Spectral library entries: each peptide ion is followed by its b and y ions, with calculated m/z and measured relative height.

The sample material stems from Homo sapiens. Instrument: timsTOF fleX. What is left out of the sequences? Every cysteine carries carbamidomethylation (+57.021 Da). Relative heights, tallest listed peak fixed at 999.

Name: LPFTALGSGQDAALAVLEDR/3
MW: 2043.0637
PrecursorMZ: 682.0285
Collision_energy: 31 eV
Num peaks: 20
419.188 537 y3
443.753 437 y8^2+
530.297 646 b5
532.273 588 y4
631.341 386 y5
643.381 772 b6
700.403 613 b7
702.378 571 y6
787.435 344 b8
815.462 999 y7
844.456 235 b9
886.499 185 y8
957.536 411 y9
972.515 160 b10
1072.563 176 y10
1087.542 361 b11
1158.579 84 b12
1229.616 84 b13
1342.700 327 b14
1344.675 76 y13

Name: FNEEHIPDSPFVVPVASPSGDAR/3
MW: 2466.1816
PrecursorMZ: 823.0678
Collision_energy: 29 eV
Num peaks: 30
478.743 159 y10^2+
505.237 105 y5
528.278 272 y11^2+
577.812 187 y12^2+
583.759 145 b10^2+
602.289 165 y6
657.263 95 b5
657.293 224 b11^2+
689.321 296 y7
699.872 89 y14^2+
706.828 276 b12^2+
743.388 87 y15^2+
756.362 999 b13^2+
760.358 189 y8
770.347 151 b6
804.888 336 b14^2+
849.428 107 y17^2+
854.422 117 b15^2+
859.427 177 y9
889.941 129 b16^2+
905.970 179 y18^2+
933.457 145 b17^2+
956.480 955 y10
982.427 67 b8
1055.548 133 y11
1069.458 99 b9
1301.685 18 y13
1313.580 91 b11
1412.648 60 b12
1511.717 153 b13

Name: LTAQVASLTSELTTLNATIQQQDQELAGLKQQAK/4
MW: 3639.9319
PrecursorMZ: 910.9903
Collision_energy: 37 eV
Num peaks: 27
286.176 687 b3
414.235 219 b4
513.303 614 b5
584.340 583 b6
602.362 239 y5
671.372 500 b7
715.446 281 y6
772.468 354 y7
784.456 114 b8
792.921 999 y14^2+
843.505 593 y8
856.950 884 y15^2+
885.504 448 b9
913.492 947 y16^2+
956.589 437 y9
964.016 552 y17^2+
972.536 291 b10
999.534 843 y18^2+
1056.556 958 y19^2+
1101.579 219 b11
1113.098 801 y20^2+
1163.622 864 y21^2+
1214.146 343 y22^2+
1214.663 656 b12
1315.710 125 b13
1335.209 302 y24^2+
1456.775 94 y13

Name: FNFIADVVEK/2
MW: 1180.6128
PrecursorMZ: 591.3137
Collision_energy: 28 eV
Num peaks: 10
276.155 703 y2
409.187 564 b3
474.292 453 y4
522.271 527 b4
589.319 416 y5
593.308 231 b5
660.356 934 y6
773.440 583 y7
920.509 999 y8
1034.552 296 y9

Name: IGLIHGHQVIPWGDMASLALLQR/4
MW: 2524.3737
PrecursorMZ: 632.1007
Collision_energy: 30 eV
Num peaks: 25
303.178 798 y2
416.262 554 y3
428.743 470 b8^2+
436.272 688 y8^2+
478.277 613 b9^2+
529.346 504 y4
534.819 999 b10^2+
591.361 621 b6
600.383 672 y5
676.385 495 b12^2+
713.467 479 y6
728.420 520 b7
729.382 856 y13^2+
762.410 596 b14^2+
800.499 848 y7
827.930 462 b15^2+
856.479 151 b8
863.448 596 b16^2+
871.536 445 y8
906.964 554 b17^2+
955.547 680 b9
963.506 84 b18^2+
1055.567 277 b20^2+
1068.631 437 b10
1174.625 378 y11

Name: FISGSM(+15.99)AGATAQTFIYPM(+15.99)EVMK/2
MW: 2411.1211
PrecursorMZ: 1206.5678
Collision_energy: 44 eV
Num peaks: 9
639.281 657 b6
653.300 723 y5
710.318 579 b7
750.352 999 y6
838.376 302 b9
913.416 118 y7
939.424 329 b10
1026.500 355 y8
1662.783 118 b16

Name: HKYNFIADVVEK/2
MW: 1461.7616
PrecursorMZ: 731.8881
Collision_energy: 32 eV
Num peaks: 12
276.155 486 y2
375.224 999 y3
429.224 802 b3
474.292 697 y4
543.267 789 b4
589.319 907 y5
660.356 933 y6
803.420 855 b6
874.457 460 b7
920.509 526 y8
989.484 460 b8
1197.615 342 y10

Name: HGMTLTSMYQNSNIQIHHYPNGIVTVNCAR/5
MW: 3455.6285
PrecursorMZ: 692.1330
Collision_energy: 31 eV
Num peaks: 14
321.157 999 b6^2+
520.230 605 y4
540.260 467 b5
619.298 412 y5
641.308 358 b6
682.343 385 y12^2+
720.346 770 y6
728.340 394 b7
819.414 330 y7
859.380 532 b8
932.498 211 y8
989.520 513 y9
1022.443 202 b9
1177.544 82 b20^2+

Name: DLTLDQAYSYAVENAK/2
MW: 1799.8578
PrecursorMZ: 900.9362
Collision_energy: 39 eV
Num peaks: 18
330.166 581 b3
332.193 510 y3
443.250 724 b4
461.235 948 y4
558.277 540 b5
560.304 285 y5
631.341 938 y6
686.336 795 b6
757.373 275 b7
794.404 999 y7
881.436 652 y8
920.436 102 b8
1044.500 979 y9
1115.537 581 y10
1170.531 632 b10
1243.595 489 y11
1358.622 489 y12
1471.706 102 y13

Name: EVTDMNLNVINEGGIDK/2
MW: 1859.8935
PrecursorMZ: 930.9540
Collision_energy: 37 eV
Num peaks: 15
432.245 775 y4
445.193 641 b4
489.267 924 y5
576.233 731 b5
618.309 537 y6
690.276 775 b6
732.352 999 y7
803.360 581 b7
845.436 641 y8
944.505 283 y9
1016.472 924 b9
1058.548 567 y10
1129.556 298 b10
1285.675 656 y12
1416.715 179 y13

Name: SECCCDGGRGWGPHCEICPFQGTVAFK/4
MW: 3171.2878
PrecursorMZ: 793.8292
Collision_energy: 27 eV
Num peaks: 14
375.711 130 y7^2+
464.287 98 y4
497.771 652 y9^2+
565.334 717 y5
622.356 510 y6
634.329 749 y11^2+
697.174 717 b5
750.414 999 y7
924.432 456 y16^2+
994.536 402 y9
1009.872 652 b17^2+
1089.887 760 b18^2+
1154.566 239 y10
1211.948 586 b20^2+